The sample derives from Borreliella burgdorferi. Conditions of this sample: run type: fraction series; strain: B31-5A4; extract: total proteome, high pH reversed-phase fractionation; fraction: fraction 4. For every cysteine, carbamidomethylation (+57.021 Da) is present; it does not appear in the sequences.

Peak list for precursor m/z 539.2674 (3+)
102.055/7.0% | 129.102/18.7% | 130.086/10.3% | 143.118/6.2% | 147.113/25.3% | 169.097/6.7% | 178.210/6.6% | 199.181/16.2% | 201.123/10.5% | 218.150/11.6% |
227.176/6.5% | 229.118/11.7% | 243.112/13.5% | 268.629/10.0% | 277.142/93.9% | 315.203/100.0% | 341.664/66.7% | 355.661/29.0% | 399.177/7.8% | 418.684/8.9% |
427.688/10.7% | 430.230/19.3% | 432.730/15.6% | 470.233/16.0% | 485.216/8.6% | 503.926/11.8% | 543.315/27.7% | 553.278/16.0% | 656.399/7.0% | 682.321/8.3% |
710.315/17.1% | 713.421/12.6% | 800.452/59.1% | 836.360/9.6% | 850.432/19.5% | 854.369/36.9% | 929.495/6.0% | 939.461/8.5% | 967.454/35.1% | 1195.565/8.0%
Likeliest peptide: [+42.0106]-WVN[+0.9840]MIESGIIDPAK
Match probability: 0.80
Not ruled out: [+42.0106]-WVNMIESGIIDPAK at M+1 (0.10)
Observed mass: 1614.780 Da
Matched peaks under the best match: 102.06 is Imm-E | 129.10 is y1-H2O | 130.09 is y1-NH3 | 147.11 is y1 | 201.12 is y2-NH3 | 218.15 is y2 | 315.20 is y3 | 430.23 is y4 | 543.32 is y5 | 656.40 is y6 | 713.42 is y7 | 800.45 is y8 | 929.50 is y9